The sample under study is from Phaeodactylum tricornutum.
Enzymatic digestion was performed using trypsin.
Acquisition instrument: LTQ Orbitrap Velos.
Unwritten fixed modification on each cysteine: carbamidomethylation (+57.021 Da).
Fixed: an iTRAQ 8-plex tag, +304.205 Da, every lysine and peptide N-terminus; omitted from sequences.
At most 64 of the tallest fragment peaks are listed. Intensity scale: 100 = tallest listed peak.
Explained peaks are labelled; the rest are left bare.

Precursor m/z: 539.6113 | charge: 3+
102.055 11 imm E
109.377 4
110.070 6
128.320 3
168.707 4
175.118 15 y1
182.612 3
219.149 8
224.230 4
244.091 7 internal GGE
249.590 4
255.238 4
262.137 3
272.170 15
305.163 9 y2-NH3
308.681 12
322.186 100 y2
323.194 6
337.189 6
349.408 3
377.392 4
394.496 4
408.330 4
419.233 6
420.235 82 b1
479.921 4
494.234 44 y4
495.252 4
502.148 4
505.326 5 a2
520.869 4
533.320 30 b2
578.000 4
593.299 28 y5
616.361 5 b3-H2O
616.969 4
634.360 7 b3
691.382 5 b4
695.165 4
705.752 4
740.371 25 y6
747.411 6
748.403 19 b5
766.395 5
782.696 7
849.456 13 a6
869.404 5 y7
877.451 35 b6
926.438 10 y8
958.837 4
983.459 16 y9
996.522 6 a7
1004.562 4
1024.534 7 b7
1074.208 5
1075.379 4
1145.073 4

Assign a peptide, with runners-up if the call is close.
DITGGEFVGDFR - confident, 99%

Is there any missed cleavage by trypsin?
Zero missed sites.

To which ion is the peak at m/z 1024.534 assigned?
The peak at m/z 1024.534 is assigned to b7, which represents the first 7 residues (DITGGEF), charge 1+.

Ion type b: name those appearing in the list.
b1, b2, b3, b4, b5, b6 and b7.

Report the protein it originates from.
Fucoxanthin-chlorophyll a-c binding protein A, chloroplastic (FCPA, Q08584), residues 136 to 147 (shared; other genes: 4).